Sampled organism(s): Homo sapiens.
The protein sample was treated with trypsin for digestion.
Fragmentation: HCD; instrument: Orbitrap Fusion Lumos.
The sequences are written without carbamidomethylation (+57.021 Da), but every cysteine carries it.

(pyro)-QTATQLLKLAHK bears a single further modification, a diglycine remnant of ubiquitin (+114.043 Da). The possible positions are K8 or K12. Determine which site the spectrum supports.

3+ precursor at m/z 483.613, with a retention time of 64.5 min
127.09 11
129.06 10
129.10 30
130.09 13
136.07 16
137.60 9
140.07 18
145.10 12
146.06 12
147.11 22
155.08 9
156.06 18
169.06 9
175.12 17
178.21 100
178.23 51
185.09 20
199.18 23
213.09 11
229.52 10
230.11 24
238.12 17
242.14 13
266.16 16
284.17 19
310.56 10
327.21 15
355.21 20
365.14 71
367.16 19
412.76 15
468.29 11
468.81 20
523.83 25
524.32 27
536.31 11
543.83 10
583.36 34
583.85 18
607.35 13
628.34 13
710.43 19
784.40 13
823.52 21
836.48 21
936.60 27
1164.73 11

Result: site K8, (pyro)-QTATQLLK(gg)LAHK. Modification at K8 explains y1 at 147.11, y2 at 284.17 and y3 at 355.21; modification at K12 does not.

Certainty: 0.99
Fragment annotation: 129.10 is y1-H2O, 130.09 is y1-NH3, 147.11 is y1, 185.09 is a2, 213.09 is b2, 266.16 is y2-H2O, 284.17 is y2, 355.21 is y3, 367.16 is b4-H2O, 468.29 is y4, 468.81 is y7^2, 524.32 is y8-NH3^2, 583.36 is y9^2, 710.43 is y5, 823.52 is y6, 936.60 is y7